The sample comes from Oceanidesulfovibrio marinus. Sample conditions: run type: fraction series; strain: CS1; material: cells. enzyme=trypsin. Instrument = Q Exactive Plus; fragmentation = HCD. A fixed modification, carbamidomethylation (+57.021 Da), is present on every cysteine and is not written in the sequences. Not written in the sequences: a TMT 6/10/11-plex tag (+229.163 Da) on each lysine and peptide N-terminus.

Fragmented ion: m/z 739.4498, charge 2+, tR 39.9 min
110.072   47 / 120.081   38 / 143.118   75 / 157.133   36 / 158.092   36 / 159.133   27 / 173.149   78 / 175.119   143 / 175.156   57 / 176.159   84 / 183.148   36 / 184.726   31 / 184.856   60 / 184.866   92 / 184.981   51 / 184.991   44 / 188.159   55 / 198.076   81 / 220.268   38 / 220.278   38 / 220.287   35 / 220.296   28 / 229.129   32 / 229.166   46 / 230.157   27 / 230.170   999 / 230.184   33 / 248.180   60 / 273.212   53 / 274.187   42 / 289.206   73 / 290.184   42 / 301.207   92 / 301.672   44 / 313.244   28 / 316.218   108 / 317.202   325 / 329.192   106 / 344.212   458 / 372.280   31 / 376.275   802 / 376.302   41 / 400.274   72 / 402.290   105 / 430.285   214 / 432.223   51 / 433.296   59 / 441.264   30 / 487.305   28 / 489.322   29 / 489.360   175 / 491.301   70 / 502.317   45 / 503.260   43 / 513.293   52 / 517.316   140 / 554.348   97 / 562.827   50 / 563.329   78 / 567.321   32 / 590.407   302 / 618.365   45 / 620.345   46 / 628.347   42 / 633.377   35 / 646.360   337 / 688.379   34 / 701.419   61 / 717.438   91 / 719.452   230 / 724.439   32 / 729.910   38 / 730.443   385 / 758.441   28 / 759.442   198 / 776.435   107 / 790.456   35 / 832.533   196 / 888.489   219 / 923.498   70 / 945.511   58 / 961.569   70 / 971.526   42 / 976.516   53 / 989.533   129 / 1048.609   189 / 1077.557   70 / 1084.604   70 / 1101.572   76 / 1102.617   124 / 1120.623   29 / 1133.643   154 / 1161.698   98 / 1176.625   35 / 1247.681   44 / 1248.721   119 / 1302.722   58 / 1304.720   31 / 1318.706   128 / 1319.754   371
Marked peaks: y1 +K (376.275) | y2 +L (489.360) | y3 +T (590.407) | y4 +E (719.452) | y5 +I (832.533) | y6 +E (961.569) | y7 +S (1048.609) | y8 +L (1161.698) | b1 +S (317.202) | b2 +L (430.285) | b3 +S (517.316) | b4 +E (646.360) | b5 +I (759.442) | b6 +E (888.489) | b7 +T (989.533) | b8 +L (1102.617) | b4-H2O (628.347) | b7-H2O (971.526) | b8-H2O (1084.604) | a1 (289.206) | a2 (402.290) | a3 (489.322) | a4 (618.365) | parent-H2O 2+ (730.443) | intact tag (230.170)
Match: SLSEIETLK (high)
Molecular formula: C60[13C]8H118N12[15N]2O21
Calculated monoisotopic mass: 1476.8805 Da
Mass error: +3.1 ppm
Bond coverage: 8 of 8
Protein: Tyrosine--tRNA ligase (tyrS, A0A6P1ZFN9)
Residues: 260-268
Precursor neutral mass: 1476.885 Da
Probably co-isolated: NPLFGVEDK, 2+, precursor 738.93. Ions: b2 (441.264) | y2 (491.301) | b3 (554.348) | y3 (620.345) | b4 (701.419) | b5 (758.441) | y5 (776.435) | y6 (923.498) | b8 (1101.572) | y8 (1133.643)